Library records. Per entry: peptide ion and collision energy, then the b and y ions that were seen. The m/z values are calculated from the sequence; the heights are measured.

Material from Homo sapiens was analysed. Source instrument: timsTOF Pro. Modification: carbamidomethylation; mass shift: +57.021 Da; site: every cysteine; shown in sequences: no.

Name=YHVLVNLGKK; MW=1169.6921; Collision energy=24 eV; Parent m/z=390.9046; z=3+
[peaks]
301.130/100 (b2+)
332.229/54 (y3+)
400.198/85 (b3+)
445.313/49 (y4+)
513.282/43 (b4+)
559.356/56 (y5+)
612.350/37 (b5+)
726.393/55 (b6+)
//

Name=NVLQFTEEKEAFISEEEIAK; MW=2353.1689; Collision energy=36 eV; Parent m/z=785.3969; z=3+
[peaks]
214.119/50 (b2+)
327.203/38 (b3+)
331.234/30 (y3+)
455.261/56 (b4+)
459.743/34 (y8++)
460.277/26 (y4+)
589.319/29 (y5+)
602.330/33 (b5+)
609.804/44 (b10++)
645.322/4 (b11++)
697.364/48 (y12++)
703.377/21 (b6+)
718.362/45 (y6+)
718.856/42 (b12++)
761.885/24 (y13++)
805.394/100 (y7+)
826.407/26 (y14++)
832.420/21 (b7+)
876.931/41 (y15++)
918.478/77 (y8+)
950.465/55 (y16++)
961.463/12 (b8+)
1014.494/57 (y17++)
1065.546/23 (y9+)
1071.036/84 (y18++)
1089.557/14 (b9+)
1136.583/7 (y10+)
1265.626/12 (y11+)
1289.637/12 (b11+)
1436.706/7 (b12+)
//

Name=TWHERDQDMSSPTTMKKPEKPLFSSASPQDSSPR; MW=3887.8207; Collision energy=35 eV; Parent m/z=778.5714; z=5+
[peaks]
393.691/100 (y7++)
446.236/37 (y4+)
534.728/18 (b8++)
600.249/41 (b9++)
687.281/29 (b11++)
689.321/26 (y6+)
786.374/21 (y7+)
873.406/24 (y8+)
//

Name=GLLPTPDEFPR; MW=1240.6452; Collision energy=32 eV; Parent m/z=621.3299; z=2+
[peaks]
284.197/47 (b3+)
381.250/43 (b4+)
419.240/30 (y3+)
482.297/40 (b5+)
548.283/79 (y4+)
579.350/21 (b6+)
663.310/32 (y5+)
694.377/9 (b7+)
760.362/100 (y6+)
861.410/26 (y7+)
958.463/66 (y8+)
//

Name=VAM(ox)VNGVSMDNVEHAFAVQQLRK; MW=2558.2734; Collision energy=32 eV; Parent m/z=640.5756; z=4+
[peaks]
318.148/76 (b3+)
416.298/58 (y3+)
417.217/45 (b4+)
588.281/21 (b6+)
599.346/90 (y10++)
672.415/100 (y5+)
770.423/75 (y13++)
771.484/54 (y6+)
774.381/35 (b8+)
827.937/98 (y14++)
842.521/26 (y7+)
936.973/87 (y16++)
989.589/35 (y8+)
1060.626/51 (y9+)
1072.039/99 (y19++)
//

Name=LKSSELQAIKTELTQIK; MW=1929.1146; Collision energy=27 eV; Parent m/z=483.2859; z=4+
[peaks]
242.186/26 (b2+)
388.255/26 (y3+)
429.240/39 (b8++)
480.790/26 (y8++)
489.303/26 (y4+)
545.293/100 (b5+)
572.850/48 (y10++)
600.353/36 (b11++)
602.387/49 (y5+)
658.377/48 (b6+)
731.430/36 (y6+)
786.436/18 (b7+)
801.459/19 (y14++)
832.477/28 (y7+)
960.572/29 (y8+)
1073.656/25 (y9+)
1144.694/32 (y10+)
//

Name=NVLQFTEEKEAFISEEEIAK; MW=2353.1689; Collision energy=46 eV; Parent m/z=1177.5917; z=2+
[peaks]
331.234/44 (y3+)
455.261/55 (b4+)
589.319/52 (y5+)
602.330/100 (b5+)
805.394/44 (y7+)
918.478/53 (y8+)
1065.546/8 (y9+)
1522.764/71 (y13+)
//

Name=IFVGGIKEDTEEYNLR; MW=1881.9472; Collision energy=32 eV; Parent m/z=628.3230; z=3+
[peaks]
261.160/55 (b2+)
288.203/61 (y2+)
360.228/46 (b3+)
402.246/25 (y3+)
417.250/52 (b4+)
474.271/33 (b5+)
565.309/83 (y4+)
587.355/11 (b6+)
648.807/75 (y10++)
694.352/95 (y5+)
733.860/51 (y12++)
762.370/64 (y13++)
811.905/48 (y14++)
823.394/36 (y6+)
885.439/100 (y15++)
924.442/33 (y7+)
1039.469/27 (y8+)
1168.512/26 (y9+)
1296.607/36 (y10+)
//

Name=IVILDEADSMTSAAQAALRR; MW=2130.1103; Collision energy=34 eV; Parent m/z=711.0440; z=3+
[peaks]
326.244/62 (b3+)
554.355/50 (b5+)
588.319/39 (y11++)
631.835/81 (y12++)
689.349/50 (y13++)
714.437/45 (y6+)
724.867/37 (y14++)
754.435/30 (b7+)
789.389/33 (y15++)
846.902/74 (y16++)
856.511/16 (y8+)
903.444/100 (y17++)
943.543/34 (y9+)
959.986/41 (y18++)
1009.520/21 (y19++)
//

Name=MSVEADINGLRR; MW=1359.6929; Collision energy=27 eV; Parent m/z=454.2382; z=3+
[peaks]
219.080/16 (b2+)
318.148/18 (b3+)
364.730/24 (y6++)
422.243/13 (y7++)
444.304/18 (y3+)
447.191/14 (b4+)
457.762/59 (y8++)
501.326/15 (y4+)
522.283/100 (y9++)
571.817/70 (y10++)
615.333/93 (y11++)
615.369/11 (y5+)
728.453/9 (y6+)
843.480/18 (y7+)
914.517/15 (y8+)
1043.559/2 (y9+)
//